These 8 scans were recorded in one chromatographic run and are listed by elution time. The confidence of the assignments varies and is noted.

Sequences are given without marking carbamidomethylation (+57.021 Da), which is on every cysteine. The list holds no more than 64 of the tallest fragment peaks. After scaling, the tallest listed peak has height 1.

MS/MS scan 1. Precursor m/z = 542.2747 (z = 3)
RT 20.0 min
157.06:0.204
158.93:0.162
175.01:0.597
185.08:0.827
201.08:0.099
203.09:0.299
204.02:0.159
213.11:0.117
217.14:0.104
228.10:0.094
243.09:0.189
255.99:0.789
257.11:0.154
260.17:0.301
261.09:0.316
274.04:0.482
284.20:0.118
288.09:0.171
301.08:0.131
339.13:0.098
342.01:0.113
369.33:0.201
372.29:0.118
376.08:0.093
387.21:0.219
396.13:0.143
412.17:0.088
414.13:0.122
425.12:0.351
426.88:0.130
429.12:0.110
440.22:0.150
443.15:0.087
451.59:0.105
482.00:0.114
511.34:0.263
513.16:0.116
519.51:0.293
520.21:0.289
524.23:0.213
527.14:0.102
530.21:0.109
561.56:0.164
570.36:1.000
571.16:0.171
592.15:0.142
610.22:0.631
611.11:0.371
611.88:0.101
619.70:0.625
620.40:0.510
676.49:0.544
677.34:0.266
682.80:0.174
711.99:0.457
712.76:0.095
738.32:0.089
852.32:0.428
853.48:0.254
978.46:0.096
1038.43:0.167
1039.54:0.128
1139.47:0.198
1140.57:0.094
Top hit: DSALVTWNKPHDGGK
Confidence: confident, 99%
Also possible: n/a
Organism: Homo sapiens
Fragment matches: 261.09 is y3 | 376.08 is y4 | 513.16 is y5 | 610.22 is y6 | 738.32 is y7 | 852.32 is y8 | 426.88 is y8++ | 1038.43 is y9 | 520.21 is y9++ | 1139.47 is y10 | 570.36 is y10++ | 619.70 is y11++ | 676.49 is y12++ | 711.99 is y13++ | 203.09 is b2 | 274.04 is b3 | 682.80 is b12++ | 243.09 is y3-H2O | 255.99 is b3-H2O | 175.01 is a2 | 387.21 is b4 or b7++ | 158.93 is W immonium | 853.48 is y8 M+1 | 1039.54 is y9 M+1 | 1140.57 is y10 M+1

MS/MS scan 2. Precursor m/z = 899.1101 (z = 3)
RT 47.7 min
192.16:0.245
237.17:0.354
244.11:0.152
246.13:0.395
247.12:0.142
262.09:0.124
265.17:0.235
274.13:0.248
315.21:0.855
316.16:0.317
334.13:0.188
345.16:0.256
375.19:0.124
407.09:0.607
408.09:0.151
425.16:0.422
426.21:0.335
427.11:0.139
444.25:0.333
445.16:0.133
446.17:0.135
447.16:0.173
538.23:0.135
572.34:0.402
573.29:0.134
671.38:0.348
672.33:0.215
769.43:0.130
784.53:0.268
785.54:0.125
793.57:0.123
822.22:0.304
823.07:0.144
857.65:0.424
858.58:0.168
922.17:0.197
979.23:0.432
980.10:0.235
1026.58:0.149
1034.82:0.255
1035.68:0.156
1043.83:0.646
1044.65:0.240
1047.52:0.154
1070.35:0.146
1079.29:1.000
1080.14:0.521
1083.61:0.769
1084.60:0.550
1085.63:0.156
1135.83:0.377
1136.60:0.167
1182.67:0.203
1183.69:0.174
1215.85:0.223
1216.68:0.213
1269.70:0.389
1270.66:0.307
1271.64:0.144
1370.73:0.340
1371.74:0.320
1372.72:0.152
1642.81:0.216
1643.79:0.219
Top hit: YTCLAEN[Deamidated]EAGSQTSVGELIVKEPAK
Confidence: leaning, 75%
Also possible: YTCLAENEAGSQTSVGELIVKEPAK with an M+1 precursor [doubtful, 10%]; YTCLAENEAGSQ[Deamidated]TSVGELIVKEPAK [doubtful, 5%]
Organism: Homo sapiens
Fragment matches for the leading candidate: 315.21 is y3 | 444.25 is y4 | 572.34 is y5 | 671.38 is y6 | 784.53 is y7 | 1026.58 is y9 | 1083.61 is y10 | 1182.67 is y11 | 1269.70 is y12 | 1370.73 is y13 | 793.57 is y15++ | 1642.81 is y16 | 822.22 is y16++ | 857.65 is y17++ | 922.17 is y18++ | 979.23 is y19++ | 1043.83 is y20++ | 1079.29 is y21++ | 1135.83 is y22++ | 265.17 is b2 | 425.16 is b3 | 538.23 is b4 | 407.09 is b3-H2O | 237.17 is a2 | 408.09 is b3-H2O M+1 | 445.16 is y4 M+1 | 573.29 is y5 M+1 | 785.54 is y7 M+1 | 1084.60 is y10 M+1 | 1183.69 is y11 M+1 | 1270.66 is y12 M+1 | 1371.74 is y13 M+1 | 1643.79 is y16 M+1

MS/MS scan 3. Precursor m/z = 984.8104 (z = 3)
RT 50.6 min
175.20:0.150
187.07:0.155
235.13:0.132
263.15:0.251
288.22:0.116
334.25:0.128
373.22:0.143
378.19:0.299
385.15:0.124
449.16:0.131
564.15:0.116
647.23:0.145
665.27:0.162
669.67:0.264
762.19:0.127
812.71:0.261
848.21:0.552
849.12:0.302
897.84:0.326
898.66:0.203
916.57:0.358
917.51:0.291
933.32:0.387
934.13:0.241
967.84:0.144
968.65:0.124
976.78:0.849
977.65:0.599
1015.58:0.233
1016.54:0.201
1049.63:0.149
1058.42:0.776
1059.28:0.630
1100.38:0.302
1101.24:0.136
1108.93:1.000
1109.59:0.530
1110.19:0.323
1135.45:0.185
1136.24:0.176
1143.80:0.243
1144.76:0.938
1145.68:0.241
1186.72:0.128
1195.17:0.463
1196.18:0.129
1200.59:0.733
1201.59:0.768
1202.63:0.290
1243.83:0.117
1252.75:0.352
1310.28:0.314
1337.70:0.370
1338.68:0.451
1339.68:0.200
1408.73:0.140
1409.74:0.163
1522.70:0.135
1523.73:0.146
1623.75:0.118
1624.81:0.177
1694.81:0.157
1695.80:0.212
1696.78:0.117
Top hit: ADFDDTATYSAVATN[Deamidated]AHGQVSTNAAVVVR
Confidence: tentative, 50%
Also possible: ADFDDTATYSAVATNAHGQ[Deamidated]VSTNAAVVVR [doubtful, 20%]
These differ only in where the modification sits.
Fragment matches for the leading candidate: 175.20 is y1 | 373.22 is y3 | 916.57 is y9 | 1015.58 is y10 | 1143.80 is y11 | 1200.59 is y12 | 1337.70 is y13 | 669.67 is y13++ | 1408.73 is y14 | 1523.73 is y15 | 762.19 is y15++ | 1624.81 is y16 | 812.71 is y16++ | 1695.80 is y17 | 848.21 is y17++ | 897.84 is y18++ | 933.32 is y19++ | 976.78 is y20++ | 1058.42 is y21++ | 1108.93 is y22++ | 1144.76 is y23++ | 1195.17 is y24++ | 1252.75 is y25++ | 1310.28 is y26++ | 187.07 is b2 | 334.25 is b3 | 449.16 is b4 | 564.15 is b5 | 665.27 is b6 | 1049.63 is y21-H2O++ | 1243.83 is y25-H2O++ | 647.23 is b6-H2O | 1696.78 is y17 M+1

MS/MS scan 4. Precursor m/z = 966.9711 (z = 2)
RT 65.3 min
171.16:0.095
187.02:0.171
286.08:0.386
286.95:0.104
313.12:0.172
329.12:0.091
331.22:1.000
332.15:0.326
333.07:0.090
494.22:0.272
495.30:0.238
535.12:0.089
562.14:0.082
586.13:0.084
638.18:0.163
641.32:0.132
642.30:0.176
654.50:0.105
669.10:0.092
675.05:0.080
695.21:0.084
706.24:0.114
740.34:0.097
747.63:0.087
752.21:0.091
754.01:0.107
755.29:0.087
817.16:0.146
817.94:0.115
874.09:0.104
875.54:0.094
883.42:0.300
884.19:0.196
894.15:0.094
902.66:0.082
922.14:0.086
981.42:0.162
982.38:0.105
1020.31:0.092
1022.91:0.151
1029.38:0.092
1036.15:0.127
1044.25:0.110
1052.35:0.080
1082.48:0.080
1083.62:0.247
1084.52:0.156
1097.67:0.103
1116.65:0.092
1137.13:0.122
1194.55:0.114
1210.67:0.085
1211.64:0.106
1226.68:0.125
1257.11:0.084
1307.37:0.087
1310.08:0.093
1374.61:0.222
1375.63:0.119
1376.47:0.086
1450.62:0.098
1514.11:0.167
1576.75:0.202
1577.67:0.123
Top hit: GIDASDYQTVQ[Deamidated]IFYPSK
Confidence: leaning, 80%
Also possible: n/a
Fragment matches: 331.22 is y3 | 494.22 is y4 | 641.32 is y5 | 883.42 is y7 | 1083.62 is y9 | 1211.64 is y10 | 1374.61 is y11 | 1576.75 is y13 | 171.16 is b2 | 286.08 is b3 | 313.12 is y3-H2O | 1194.55 is y10-NH3 | 329.12 is a4 | 1084.52 is y9 M+1 | 1375.63 is y11 M+1 | 1577.67 is y13 M+1

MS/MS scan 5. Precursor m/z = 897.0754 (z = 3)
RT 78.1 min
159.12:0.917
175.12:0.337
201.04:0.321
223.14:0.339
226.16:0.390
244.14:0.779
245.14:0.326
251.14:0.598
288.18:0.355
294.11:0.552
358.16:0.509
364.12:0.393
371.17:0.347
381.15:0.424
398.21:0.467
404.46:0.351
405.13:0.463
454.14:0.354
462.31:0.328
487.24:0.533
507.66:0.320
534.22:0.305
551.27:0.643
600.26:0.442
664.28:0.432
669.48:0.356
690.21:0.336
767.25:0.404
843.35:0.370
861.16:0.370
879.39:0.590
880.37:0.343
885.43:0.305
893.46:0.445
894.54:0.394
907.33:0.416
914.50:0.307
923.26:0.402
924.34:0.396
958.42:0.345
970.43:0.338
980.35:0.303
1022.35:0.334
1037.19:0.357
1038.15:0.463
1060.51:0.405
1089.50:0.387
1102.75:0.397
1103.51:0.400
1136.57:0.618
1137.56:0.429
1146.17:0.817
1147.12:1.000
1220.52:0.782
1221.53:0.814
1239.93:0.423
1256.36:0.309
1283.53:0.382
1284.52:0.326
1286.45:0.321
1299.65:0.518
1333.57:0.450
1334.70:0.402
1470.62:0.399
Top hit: NPWSMDEN[Deamidated]LMHISYEAGILENPK
Confidence: tentative, 40%
Also possible: N[Deamidated]PWSMDENLMHISYEAGILENPK [doubtful, 20%]; NPWSMDENLMHISYEAGILENPK with an M+1 precursor [doubtful, 15%]
Fragment matches for the leading candidate: 244.14 is y2 | 358.16 is y3 | 487.24 is y4 | 600.26 is y5 | 970.43 is y9 | 1220.52 is y11 | 1333.57 is y12 | 1470.62 is y13 | 1103.51 is y19++ | 1239.93 is y21++ | 398.21 is b3 | 226.16 is y2-H2O | 159.12 is W immonium | 1334.70 is y12 M+1

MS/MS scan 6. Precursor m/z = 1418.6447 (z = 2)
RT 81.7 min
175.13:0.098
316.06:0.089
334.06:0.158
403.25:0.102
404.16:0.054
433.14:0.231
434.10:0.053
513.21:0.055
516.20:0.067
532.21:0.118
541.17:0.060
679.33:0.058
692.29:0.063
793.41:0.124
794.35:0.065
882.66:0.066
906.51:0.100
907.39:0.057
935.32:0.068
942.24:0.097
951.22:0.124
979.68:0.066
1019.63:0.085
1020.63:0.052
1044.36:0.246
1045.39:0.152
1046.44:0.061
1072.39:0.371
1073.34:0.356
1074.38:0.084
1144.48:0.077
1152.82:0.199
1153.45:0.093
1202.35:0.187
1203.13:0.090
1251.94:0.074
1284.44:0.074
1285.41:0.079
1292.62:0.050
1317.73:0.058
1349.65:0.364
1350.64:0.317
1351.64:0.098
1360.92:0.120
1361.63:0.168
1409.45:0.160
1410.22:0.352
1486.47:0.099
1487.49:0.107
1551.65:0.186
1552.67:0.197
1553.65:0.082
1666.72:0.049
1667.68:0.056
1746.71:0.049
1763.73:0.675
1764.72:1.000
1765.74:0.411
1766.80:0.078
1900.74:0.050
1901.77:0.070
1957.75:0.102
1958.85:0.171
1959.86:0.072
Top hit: DSMVVCWGHPDSDGGSEIINYIVER with an M+1 precursor
Confidence: confident, 98%
Also possible: n/a
Organism: Homo sapiens
Fragment matches: 403.25 is y3 | 516.20 is y4 | 679.33 is y5 | 793.41 is y6 | 906.51 is y7 | 1019.63 is y8 | 1292.62 is y11 | 1349.65 is y12 | 1551.65 is y14 | 1666.72 is y15 | 1763.73 is y16 | 882.66 is y16++ | 1900.74 is y17 | 951.22 is y17++ | 1957.75 is y18 | 979.68 is y18++ | 1152.82 is y20++ | 1202.35 is y21++ | 1360.92 is y24++ | 334.06 is b3 | 433.14 is b4 | 532.21 is b5 | 692.29 is b6 | 935.32 is b8 | 1072.39 is b9 | 1284.44 is b11 | 1486.47 is b13 | 1746.71 is y16-NH3 | 316.06 is b3-H2O | 1044.36 is a9 | 1901.77 is a18 | 175.13 is y1 or a2 | 434.10 is b4 M+1 | 794.35 is y6 M+1 | 1020.63 is y8 M+1 | 1350.64 is y12 M+1 | 1487.49 is b13 M+1 | 1552.67 is y14 M+1 | 1667.68 is y15 M+1

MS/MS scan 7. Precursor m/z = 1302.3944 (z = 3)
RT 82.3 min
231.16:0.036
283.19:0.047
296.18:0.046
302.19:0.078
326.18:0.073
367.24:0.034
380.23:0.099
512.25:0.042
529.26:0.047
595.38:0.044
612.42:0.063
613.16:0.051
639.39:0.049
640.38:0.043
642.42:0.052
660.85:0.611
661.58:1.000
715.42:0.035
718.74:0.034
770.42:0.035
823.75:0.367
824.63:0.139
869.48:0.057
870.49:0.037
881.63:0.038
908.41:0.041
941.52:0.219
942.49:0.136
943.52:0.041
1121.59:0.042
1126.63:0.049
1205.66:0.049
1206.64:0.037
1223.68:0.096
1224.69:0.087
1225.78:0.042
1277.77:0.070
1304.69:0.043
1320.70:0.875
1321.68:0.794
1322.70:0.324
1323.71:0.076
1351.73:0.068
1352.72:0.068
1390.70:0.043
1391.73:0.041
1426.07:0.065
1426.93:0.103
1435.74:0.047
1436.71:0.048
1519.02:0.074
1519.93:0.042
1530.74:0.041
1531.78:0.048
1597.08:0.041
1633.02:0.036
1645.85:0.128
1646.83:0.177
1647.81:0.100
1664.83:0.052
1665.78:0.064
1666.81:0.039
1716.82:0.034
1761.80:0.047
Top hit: VMAINLAGVGKPSLPSEPVVALDPIDPPGKPEVINITR with an M+1 precursor
Confidence: leaning, 80%
Also possible: VMAINLAGVGKPSLPSEPVVALDPIDPPGKPEVIN[Deamidated]ITR [doubtful, 10%]
The extra dalton could be deamidation or an isotope peak.
Organism: Homo sapiens
Fragment matches for the leading candidate: 715.42 is y6 | 941.52 is y8 | 1126.63 is y10 | 1223.68 is y11 | 612.42 is y11++ | 1320.70 is y12 | 660.85 is y12++ | 1435.74 is y13 | 1645.85 is y15 | 823.75 is y15++ | 231.16 is b2 | 302.19 is b3 | 529.26 is b5 | 642.42 is b6 | 770.42 is b8 | 869.48 is b9 | 1351.73 is b14 | 1664.83 is b17 | 1761.80 is b18 | 1205.66 is y11-H2O | 1531.78 is y14-NH3 | 512.25 is b5-NH3 | 908.41 is b10-H2O | 1646.83 is b17-H2O | 870.49 is b9 M+1 | 942.49 is y8 M+1 | 1224.69 is y11 M+1 | 1321.68 is y12 M+1 | 1352.72 is b14 M+1 | 1436.71 is y13 M+1 | 1665.78 is b17 M+1

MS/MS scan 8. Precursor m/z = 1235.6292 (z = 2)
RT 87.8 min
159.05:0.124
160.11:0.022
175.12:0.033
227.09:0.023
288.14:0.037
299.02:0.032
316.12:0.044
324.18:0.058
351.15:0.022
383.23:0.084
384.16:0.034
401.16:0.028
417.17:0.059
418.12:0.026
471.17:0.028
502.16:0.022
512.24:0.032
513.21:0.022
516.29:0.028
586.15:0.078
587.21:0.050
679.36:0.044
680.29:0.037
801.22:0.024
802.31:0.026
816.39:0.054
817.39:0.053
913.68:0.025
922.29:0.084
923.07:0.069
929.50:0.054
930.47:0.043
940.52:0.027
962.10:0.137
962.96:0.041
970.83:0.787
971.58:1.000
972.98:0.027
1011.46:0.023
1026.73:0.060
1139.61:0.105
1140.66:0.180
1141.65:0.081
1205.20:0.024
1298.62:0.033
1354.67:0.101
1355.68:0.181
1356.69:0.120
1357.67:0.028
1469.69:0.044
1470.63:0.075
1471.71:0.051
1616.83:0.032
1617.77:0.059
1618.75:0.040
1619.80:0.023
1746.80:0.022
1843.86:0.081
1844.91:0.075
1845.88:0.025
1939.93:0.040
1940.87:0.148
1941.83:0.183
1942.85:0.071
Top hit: LTWEPPEFDGGTPILHYVLER with an M+1 precursor
Confidence: confident, 99%
Also possible: n/a
Organism: Homo sapiens
Fragment matches: 175.12 is y1 | 417.17 is y3 | 516.29 is y4 | 679.36 is y5 | 816.39 is y6 | 929.50 is y7 | 1139.61 is y9 | 1354.67 is y12 | 1469.69 is y13 | 1616.83 is y14 | 922.29 is y16++ | 1939.93 is y17 | 970.83 is y17++ | 401.16 is b3 | 383.23 is b3-H2O | 512.24 is b4-H2O | 502.16 is a4 | 159.05 is W immonium

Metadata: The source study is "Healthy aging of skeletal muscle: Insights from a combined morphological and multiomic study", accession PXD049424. Sample origin: Homo sapiens. Experimental condition: material: skeletal muscle biopsy; clinical group: healthy (no neuromuscular disorder); extract: whole tissue protein lysate, tryptic digest. The sample was digested using trypsin. Note that the data were acquired on Orbitrap Fusion Lumos with HCD fragmentation. The fragment scans are low resolution (about ±0.5 m/z).